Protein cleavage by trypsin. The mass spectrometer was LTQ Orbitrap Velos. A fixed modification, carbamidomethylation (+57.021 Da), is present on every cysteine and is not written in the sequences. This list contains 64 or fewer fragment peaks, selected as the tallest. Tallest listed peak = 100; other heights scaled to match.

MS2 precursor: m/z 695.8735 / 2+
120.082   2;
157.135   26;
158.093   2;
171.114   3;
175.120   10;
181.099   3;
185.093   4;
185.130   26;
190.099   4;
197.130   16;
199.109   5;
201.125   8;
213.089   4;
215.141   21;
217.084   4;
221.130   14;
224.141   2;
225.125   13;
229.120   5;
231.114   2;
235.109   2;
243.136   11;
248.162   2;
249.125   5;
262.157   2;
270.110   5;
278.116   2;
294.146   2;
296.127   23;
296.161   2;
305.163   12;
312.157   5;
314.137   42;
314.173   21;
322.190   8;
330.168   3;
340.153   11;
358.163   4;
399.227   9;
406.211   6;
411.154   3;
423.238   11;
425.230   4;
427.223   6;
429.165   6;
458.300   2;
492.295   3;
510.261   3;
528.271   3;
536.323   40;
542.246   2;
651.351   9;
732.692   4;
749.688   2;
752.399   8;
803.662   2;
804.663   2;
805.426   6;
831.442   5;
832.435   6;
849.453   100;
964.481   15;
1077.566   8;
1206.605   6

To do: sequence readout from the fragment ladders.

The uncharged mass of the precursor at m/z 695.8735 (2+) is 1389.732 Da.

We read the y series from the C-terminus, starting from water plus a proton (19.018):
y1 175.120: +156.102 = R
y2 322.190: +147.070 = F
y3 423.238: +101.048 = T
y4 536.323: +113.085 = L/I
y5 651.351: +115.028 = D
y6 752.399: +101.048 = T
y7 849.453: +97.054 = P
y8 964.481: +115.028 = D
y9 1077.566: +113.085 = L/I
y10 1206.605: +129.039 = E
Final y -> MH+: 184.13 = possibly A + L/I

From a start of one proton (1.007), the b ions read from the N-terminal end:
b2 185.130: +184.123 = possibly A + L/I
b3 314.173: +129.043 = E

Partial sequence: (184.123 Da)ELDPTDLTFR. Each L may be isoleucine.

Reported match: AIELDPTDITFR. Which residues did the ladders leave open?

184.123 Da is AI, whose residues add up to 184.121.
Whole peptide: calculated 1389.714 Da, measured 1389.732.

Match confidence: 99%
Annotated peaks: {"849.453": "y7", "314.137": "int DPT", "536.323": "y4", "157.135": "a2", "185.130": "b2", "296.127": "int DPT-H2O", "215.141": "int IT", "314.173": "b3", "197.130": "int IT-H2O", "964.481": "y8", "221.130": "int TF-CO", "225.125": "int IE-H2O", "305.163": "y2-NH3", "423.238": "y3", "243.136": "int IE", "340.153": "int ELD-H2O", "175.120": "y1", "651.351": "y5", "1077.566": "y9", "752.399": "y6", "322.190": "y2", "201.125": "int LD-CO", "427.223": "int LDPT", "429.165": "int DPTD", "406.211": "y3-NH3", "1206.605": "y10", "249.125": "int TF", "199.109": "int PT", "229.120": "int LD", "831.442": "y7-H2O", "312.157": "int TDI-H2O", "217.084": "int TD", "358.163": "int ELD", "213.089": "int DP", "425.230": "y7²⁺", "185.093": "int DP-CO", "330.168": "int TDI", "171.114": "int PT-CO", "528.271": "int PTDIT", "181.099": "int PT-H2O", "231.114": "int TF-H2O", "158.093": "y1-NH3", "120.082": "Imm-F", "296.161": "b3-H2O"}